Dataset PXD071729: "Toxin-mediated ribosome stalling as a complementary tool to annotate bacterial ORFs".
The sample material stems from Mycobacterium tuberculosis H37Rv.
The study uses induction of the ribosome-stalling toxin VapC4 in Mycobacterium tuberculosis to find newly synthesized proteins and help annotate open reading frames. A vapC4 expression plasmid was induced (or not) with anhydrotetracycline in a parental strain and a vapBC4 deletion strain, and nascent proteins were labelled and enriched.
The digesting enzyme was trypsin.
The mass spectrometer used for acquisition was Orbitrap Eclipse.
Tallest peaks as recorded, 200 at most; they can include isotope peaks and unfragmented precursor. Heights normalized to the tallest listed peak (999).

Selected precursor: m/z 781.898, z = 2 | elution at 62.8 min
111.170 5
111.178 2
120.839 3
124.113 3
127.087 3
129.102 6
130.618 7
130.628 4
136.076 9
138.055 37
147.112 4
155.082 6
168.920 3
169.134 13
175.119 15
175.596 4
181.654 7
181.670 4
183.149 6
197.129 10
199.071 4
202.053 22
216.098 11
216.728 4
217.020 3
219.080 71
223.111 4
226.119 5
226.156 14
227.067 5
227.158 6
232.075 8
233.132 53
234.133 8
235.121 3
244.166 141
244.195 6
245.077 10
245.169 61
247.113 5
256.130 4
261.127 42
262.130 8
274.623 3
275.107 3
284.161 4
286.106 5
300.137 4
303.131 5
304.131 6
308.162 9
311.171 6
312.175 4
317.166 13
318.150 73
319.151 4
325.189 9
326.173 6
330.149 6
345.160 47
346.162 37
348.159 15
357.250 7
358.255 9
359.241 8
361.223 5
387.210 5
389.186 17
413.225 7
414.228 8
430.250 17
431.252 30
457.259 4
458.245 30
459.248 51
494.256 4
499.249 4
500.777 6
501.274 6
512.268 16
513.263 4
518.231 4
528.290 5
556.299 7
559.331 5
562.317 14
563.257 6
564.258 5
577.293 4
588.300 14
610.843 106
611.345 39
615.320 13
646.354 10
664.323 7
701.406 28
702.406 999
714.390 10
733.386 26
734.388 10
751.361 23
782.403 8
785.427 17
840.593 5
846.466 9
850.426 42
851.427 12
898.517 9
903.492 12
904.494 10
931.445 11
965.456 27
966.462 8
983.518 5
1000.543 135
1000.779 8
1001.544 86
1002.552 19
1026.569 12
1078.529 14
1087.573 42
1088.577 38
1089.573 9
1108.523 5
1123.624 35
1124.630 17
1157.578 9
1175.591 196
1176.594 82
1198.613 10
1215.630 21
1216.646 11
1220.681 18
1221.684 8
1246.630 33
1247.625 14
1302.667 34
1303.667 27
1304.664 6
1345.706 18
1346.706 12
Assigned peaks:
mz,ion
1000.543,y10
1001.544,y10 iso1
233.132,a2
261.127,b2
1087.573,y11
1088.577,y11 iso1
1302.667,y13
1303.667,y13 iso1
733.386,y7
1215.630,y12
1002.552,y10 iso2
348.159,b3
175.119,y1
903.492,y9
197.129,b2-CH4SO
646.354,y6
904.494,y9 iso1
1198.613,y12-NH3
734.388,y7 iso1
1089.573,y11 iso2
846.466,y8
262.130,b2 iso1
234.133,a2 iso1
359.241,y3
330.149,b3-H2O
501.274,y10^2 iso1
1304.664,y13 iso2
500.777,y10^2
983.518,y10-NH3
499.249,b5-CH4SO
284.161,b3-CH4SO
Ranking: {"M(+15.99)LSQSPGLSSAELAR": 0.99}
Modifications: oxidation on M1; Molecular formula: C64H111N19O24S; Bonds covered: 10 of 14; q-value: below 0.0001; Protein: HTH-type transcriptional repressor Rv2887 (Rv2887, P9WME9); Location: 43-57; Species: Mycobacterium tuberculosis; Order taken from the database: M1-L2, S10-E12, L13-A14
Likely interfering peptide: AM(+15.99)VAPLDVSSSESVR [z=2] - b2 219.080, b3 318.150, b4 389.186, y5 577.293, y6 664.323, y7 751.361, y8 850.426, y9 965.456, y11 1175.591, y12 1246.630, y13 1345.706